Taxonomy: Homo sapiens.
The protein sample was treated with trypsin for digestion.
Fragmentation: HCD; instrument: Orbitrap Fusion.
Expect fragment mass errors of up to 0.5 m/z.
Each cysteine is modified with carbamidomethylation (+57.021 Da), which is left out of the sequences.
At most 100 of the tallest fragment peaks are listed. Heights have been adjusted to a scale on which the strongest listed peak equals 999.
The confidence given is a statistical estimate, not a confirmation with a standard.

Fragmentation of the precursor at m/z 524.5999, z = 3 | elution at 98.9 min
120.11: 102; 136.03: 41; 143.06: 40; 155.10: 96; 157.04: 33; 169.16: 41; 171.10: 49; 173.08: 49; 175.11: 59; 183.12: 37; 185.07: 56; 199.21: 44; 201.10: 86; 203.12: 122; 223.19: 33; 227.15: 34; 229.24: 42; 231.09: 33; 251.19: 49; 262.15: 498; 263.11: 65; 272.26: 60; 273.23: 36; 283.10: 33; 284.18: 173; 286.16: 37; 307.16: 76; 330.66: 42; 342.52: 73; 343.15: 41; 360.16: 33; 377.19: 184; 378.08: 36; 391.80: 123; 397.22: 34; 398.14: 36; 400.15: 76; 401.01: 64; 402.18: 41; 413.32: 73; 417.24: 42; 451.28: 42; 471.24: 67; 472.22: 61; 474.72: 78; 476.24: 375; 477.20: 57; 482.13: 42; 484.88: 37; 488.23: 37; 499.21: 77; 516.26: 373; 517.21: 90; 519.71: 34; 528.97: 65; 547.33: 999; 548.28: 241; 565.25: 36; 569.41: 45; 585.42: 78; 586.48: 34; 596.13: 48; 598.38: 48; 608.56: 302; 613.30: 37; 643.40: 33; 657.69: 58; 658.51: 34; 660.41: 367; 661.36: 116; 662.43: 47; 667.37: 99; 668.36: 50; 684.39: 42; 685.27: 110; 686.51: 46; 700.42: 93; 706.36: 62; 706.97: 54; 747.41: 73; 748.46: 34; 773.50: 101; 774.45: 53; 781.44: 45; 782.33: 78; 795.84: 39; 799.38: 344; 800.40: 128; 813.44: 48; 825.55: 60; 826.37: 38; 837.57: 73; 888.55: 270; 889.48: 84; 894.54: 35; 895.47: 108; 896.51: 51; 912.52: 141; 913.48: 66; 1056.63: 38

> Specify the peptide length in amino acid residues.
Residue count: 15.

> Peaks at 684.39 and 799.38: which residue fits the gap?
The spacing comes out at 114.99. That corresponds to aspartate (D), residue mass 115.03.

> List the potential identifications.
VMGNNPADLLAVDSR - high

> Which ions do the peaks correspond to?
175.11 = y1, 203.12 = a2, 231.09 = b2, 262.15 = y2, 377.19 = y3, 378.08 = y3 M+1, 476.24 = y4, 477.20 = y4 M+1, 499.21 = b5-NH3, 516.26 = b5, 517.21 = b5 M+1, 547.33 = y5, 548.28 = y5 M+1, 613.30 = b6, 660.41 = y6, 661.36 = y6 M+1, 667.37 = b7-NH3, 668.36 = b7-NH3 M+1, 684.39 = b7, 773.50 = y7, 774.45 = y7 M+1, 799.38 = b8, 800.40 = b8 M+1, 888.55 = y8, 889.48 = y8 M+1, 895.47 = b9-NH3, 896.51 = b9-NH3 M+1, 912.52 = b9, 913.48 = b9 M+1, 1056.63 = y10

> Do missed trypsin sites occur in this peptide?
No.

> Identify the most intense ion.
The ion y5 accounts for m/z 547.33: the last 5 residues (AVDSR), charge 1+.

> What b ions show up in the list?
b2, b5, b6, b7, b8 and b9.

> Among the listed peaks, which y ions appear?
y1, y2, y3, y4, y5, y6, y7, y8 and y10.